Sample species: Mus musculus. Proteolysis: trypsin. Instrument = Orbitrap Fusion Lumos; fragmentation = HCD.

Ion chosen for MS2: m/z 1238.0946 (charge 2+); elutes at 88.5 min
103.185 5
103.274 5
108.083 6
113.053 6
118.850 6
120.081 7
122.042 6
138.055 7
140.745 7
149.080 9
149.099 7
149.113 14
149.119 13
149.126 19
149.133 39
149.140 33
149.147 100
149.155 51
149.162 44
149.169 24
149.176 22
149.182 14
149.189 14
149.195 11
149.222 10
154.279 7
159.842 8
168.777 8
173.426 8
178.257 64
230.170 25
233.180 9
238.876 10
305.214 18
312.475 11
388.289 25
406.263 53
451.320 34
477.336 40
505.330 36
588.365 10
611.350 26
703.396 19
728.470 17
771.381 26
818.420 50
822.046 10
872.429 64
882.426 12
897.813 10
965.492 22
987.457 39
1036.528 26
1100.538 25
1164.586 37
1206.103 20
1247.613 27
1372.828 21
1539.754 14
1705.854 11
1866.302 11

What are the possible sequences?
(tmtpro)-TVM(ox)DDFAQFLDTC(cam)C(cam)K(tmtpro)
Confidence: confident, 99%

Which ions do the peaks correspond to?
{"immonium F": 120.081, "cleaved tag": 305.214, "b1+": 406.263, "y1+": 451.320, "a2+": 477.336, "b2+": 505.330, "b3-CH4SO+": 588.365, "y2+": 611.350, "b4-CH4SO+": 703.396, "y3+": 771.381, "b5-CH4SO+": 818.420, "y4+": 872.429, "b5+": 882.426, "b6-CH4SO+": 965.492, "y5+": 987.457, "b7-CH4SO+": 1036.528, "b8-CH4SO+": 1164.586, "prec-CH4SO++": 1206.103, "y7+": 1247.613}

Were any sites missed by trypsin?
No site was missed.

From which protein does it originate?
Albumin (Alb, P07724), residues 570 to 584.